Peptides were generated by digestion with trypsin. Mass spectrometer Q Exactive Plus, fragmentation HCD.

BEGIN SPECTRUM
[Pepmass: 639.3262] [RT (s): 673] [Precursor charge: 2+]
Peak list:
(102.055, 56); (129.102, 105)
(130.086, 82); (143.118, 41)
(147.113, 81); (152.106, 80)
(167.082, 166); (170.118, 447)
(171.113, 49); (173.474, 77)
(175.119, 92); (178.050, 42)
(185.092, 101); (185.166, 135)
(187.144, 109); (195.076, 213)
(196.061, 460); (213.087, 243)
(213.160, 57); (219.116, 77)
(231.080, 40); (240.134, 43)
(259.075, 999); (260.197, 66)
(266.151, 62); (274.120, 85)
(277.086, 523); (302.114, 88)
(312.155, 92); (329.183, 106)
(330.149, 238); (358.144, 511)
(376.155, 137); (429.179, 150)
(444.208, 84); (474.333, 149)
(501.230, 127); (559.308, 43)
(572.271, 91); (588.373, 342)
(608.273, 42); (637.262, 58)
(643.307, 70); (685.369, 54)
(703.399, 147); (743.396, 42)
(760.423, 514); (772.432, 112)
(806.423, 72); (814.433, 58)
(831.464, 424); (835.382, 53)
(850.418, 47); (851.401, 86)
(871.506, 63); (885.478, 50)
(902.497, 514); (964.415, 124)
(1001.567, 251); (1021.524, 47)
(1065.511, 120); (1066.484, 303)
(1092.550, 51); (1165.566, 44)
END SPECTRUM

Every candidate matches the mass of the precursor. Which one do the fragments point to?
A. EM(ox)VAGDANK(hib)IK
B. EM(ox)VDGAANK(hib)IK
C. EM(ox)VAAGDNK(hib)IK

Choice C, EM(ox)VAAGDNK(hib)IK.

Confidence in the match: 90%
Peaks accounted for: 147.113: y(1), 260.197: y(2), 474.333: y(3), 588.373: y(4), 703.399: y(5), 760.423: y(6), 831.464: y(7), 902.497: y(8), 1001.567: y(9), 277.086: b(2), 376.155: b(3), 129.102: y(1)-H2O, 130.086: y(1)-NH3, 743.396: y(6)-NH3, 814.433: y(7)-NH3, 885.478: y(8)-NH3, 213.087: b(2)-CH4SO, 259.075: b(2)-H2O, 312.155: b(3)-CH4SO, 358.144: b(3)-H2O, 429.179: b(4)-H2O, 102.055: a(1), 143.118: internal VA-CO, 171.113: internal VA, 329.183: internal NK(hib), 444.208: internal DNK(hib), 501.230: internal GDNK(hib)